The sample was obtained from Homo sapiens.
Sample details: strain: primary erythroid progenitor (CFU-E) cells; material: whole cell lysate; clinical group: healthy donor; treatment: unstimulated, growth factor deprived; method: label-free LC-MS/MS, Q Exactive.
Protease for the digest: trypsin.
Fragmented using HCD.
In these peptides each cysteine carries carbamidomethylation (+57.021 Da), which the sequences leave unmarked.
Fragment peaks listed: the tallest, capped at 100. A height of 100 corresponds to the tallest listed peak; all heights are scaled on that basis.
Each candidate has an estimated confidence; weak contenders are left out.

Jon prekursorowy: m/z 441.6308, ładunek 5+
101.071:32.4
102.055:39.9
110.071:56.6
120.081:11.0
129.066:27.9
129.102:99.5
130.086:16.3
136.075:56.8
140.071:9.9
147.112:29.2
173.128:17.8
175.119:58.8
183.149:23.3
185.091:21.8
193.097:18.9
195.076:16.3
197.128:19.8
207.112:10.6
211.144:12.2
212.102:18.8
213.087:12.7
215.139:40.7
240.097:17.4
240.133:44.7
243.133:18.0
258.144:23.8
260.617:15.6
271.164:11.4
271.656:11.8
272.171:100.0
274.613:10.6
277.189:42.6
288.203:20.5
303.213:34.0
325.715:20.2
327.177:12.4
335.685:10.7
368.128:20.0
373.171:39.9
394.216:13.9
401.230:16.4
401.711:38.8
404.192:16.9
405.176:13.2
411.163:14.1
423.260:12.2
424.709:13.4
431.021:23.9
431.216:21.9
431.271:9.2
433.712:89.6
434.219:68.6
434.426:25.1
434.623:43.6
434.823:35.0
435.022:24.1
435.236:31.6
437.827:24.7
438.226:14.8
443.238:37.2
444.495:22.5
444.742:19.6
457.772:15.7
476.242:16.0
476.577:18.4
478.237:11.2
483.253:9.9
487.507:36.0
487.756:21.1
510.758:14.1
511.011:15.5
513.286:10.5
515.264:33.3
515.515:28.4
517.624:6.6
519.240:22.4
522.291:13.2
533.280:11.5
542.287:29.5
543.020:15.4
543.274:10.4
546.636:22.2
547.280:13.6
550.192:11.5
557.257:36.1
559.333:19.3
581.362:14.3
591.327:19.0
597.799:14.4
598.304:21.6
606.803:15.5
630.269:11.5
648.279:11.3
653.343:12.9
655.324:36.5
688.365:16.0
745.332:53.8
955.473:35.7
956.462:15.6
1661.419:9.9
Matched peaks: 101.071 is a1; 102.055 is imm E; 110.071 is imm H; 175.119 is y1; 240.097 is b2-NH3; 271.656 is y4-NH3^2+; 274.613 is b5-H2O^2+; 303.213 is y2; 335.685 is y5-H2O^2+; 394.216 is y9^3+; 401.230 is y6^2+; 411.163 is b4-H2O; 431.271 is y3; 437.827 is precursor-H2O^5+; 457.772 is y7^2+; 513.286 is y8-H2O^2+; 517.624 is y12^3+; 522.291 is y8^2+; 546.636 is y13^3+; 559.333 is y4; 688.365 is y5
Interpretation: QQGDHSLKEHELLEQQKR at M+1
Probability: 90%
Modified residues: none; Theoretical neutral mass: 2202.1141 Da; Matched intensity: 18%; Cleavages seen: 11 of 17; Source protein: Splicing factor 3B subunit 2 (SF3B2, Q13435); Residues: 166-183; Organism: Homo sapiens; Measured neutral mass: 2203.118 Da (M+1 peak)